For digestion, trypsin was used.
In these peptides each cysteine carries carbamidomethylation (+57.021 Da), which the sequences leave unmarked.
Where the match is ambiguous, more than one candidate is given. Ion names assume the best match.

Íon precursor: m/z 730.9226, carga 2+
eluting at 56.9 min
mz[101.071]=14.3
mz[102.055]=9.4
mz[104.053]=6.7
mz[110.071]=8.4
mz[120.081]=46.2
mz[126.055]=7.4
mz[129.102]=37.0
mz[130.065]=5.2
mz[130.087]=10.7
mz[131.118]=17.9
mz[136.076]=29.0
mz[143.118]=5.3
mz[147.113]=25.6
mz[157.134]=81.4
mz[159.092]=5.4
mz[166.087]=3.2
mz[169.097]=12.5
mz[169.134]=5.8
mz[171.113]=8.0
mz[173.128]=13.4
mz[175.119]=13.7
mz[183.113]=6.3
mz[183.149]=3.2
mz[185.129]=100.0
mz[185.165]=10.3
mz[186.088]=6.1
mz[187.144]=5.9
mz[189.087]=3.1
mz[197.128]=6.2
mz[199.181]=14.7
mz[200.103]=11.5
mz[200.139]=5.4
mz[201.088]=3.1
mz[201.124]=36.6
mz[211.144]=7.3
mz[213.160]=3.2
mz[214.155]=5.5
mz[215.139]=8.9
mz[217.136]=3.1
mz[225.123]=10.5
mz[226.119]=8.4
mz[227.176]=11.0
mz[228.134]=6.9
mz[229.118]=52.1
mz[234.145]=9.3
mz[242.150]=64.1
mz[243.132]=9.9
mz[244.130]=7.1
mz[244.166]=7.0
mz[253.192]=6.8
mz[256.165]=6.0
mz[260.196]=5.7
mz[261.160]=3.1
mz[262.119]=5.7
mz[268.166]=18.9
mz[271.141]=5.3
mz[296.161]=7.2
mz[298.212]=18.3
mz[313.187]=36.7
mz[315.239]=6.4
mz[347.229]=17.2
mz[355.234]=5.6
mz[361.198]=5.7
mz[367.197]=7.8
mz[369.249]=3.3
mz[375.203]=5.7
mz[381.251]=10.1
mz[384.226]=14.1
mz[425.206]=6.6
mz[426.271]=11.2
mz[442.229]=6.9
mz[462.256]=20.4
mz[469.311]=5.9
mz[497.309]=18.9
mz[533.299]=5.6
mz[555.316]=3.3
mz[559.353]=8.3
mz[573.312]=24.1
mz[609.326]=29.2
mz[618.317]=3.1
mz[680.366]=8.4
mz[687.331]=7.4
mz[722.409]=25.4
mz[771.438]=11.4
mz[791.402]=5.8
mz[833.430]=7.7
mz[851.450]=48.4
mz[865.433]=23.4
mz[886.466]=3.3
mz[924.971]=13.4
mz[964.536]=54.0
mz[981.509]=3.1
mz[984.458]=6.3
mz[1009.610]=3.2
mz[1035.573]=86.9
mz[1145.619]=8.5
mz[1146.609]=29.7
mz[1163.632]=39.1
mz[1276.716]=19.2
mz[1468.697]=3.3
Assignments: 147.113 = y1, 260.196 = y2, 347.229 = y3, 462.256 = y4, 609.326 = y5, 722.409 = y6, 851.450 = y7, 964.536 = y8, 1035.573 = y9, 1163.632 = y10, 1276.716 = y11, 185.129 = b2, 298.212 = b3, 426.271 = b4, 497.309 = b5, 129.102 = y1-H2O, 130.087 = y1-NH3, 1145.619 = y10-H2O, 1146.609 = y10-NH3, 573.312 = y10-H2O++, 157.134 = a2, 469.311 = a5, 173.128 = internal-SI-CO, 183.113 = internal-SI-H2O, 199.181 = internal-II-CO, 200.103 = internal-QA, 201.124 = internal-SI, 214.155 = internal-IQ-CO, 227.176 = internal-II, 242.150 = internal-IQ, 261.160 = internal-IF, 313.187 = internal-IQA, 355.234 = internal-IIQ, 442.229 = internal-QAIE, 101.071 = imm Q, 102.055 = imm E, 120.081 = imm F
Sequence: AIIQAIEIFDSIK (99%)
Modified residues: none
Elemental formula: C68H113N15O20
Precursor mass error: +1.4 ppm
Matched intensity: 65%
Bond coverage: 11 of 12
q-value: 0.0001
Order taken from the database: A1-I2